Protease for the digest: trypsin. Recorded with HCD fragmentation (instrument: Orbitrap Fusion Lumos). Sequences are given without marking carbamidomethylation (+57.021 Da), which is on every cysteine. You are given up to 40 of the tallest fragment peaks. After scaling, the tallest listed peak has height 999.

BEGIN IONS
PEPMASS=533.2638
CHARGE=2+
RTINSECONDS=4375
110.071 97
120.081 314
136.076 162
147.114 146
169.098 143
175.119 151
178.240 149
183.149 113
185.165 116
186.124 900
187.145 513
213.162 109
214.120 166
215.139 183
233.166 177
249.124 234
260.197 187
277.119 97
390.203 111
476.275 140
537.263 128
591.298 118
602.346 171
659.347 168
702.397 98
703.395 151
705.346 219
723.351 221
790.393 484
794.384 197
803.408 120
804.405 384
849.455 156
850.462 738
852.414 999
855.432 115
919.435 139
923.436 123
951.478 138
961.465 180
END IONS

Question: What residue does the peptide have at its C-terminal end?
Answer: It is lysine (K).

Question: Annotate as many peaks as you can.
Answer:
| m/z | ion |
|---|---|
| 120.081 | imm F |
| 147.114 | y1+ |
| 186.124 | a2+ |
| 214.120 | b2+ |
| 260.197 | y2+ |
| 476.275 | y4+ |
| 591.298 | y5+ |
| 705.346 | y6+ |
| 852.414 | y7+ |
| 951.478 | y8+ |

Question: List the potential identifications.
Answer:
- NVFNDTDLK, 99%

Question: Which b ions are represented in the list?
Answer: b2.

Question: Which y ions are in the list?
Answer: y1, y2, y4, y5, y6, y7 and y8.

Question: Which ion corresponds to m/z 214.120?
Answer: The peak at m/z 214.120 is the ion b2+, which here means the first 2 residues (NV), charge 1+.

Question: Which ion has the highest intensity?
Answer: It is y7+ at m/z 852.414: the last 7 residues (FNDTDLK), charge 1+.